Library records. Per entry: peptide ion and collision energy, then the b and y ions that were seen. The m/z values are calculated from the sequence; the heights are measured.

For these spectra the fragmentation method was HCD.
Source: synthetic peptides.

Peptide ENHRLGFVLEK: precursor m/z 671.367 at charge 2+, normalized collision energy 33
147.113,100 (y1)
244.093,6 (b2)
276.155,68 (y2)
354.183,5 (b6^2+)
381.152,9 (b3)
389.239,57 (y3)
427.717,63 (b7^2+)
477.251,99 (b8^2+)
488.308,12 (y4)
533.793,40 (b9^2+)
537.253,17 (b4)
549.825,25 (y9^2+)
598.315,53 (b10^2+)
606.846,24 (y10^2+)
635.376,4 (y5)
650.337,8 (b5)
692.398,9 (y6)
707.358,13 (b6)
805.482,12 (y7)
854.427,50 (b7)
953.495,92 (b8)
961.583,9 (y8)
1066.579,77 (b9)
1098.642,11 (y9)
1195.622,56 (b10)

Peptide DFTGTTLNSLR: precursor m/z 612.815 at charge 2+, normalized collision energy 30
175.119,17 (y1)
263.103,56 (b2)
288.203,6 (y2)
364.150,17 (b3)
375.235,14 (y3)
402.732,2 (y7^2+)
421.172,4 (b4)
481.767,5 (y9^2+)
489.278,35 (y4)
522.219,3 (b5)
602.362,45 (y5)
703.410,65 (y6)
804.457,39 (y7)
861.479,100 (y8)
962.527,72 (y9)

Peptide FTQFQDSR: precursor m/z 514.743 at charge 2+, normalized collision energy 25
175.119,4 (y1)
249.123,41 (b2)
253.122,2 (y4^2+)
262.151,40 (y2)
377.182,32 (b3)
390.685,27 (y6^2+)
441.209,27 (y7^2+)
505.237,36 (y4)
524.250,5 (b4)
652.309,100 (b5)
767.336,4 (b6)
780.363,91 (y6)
881.411,24 (y7)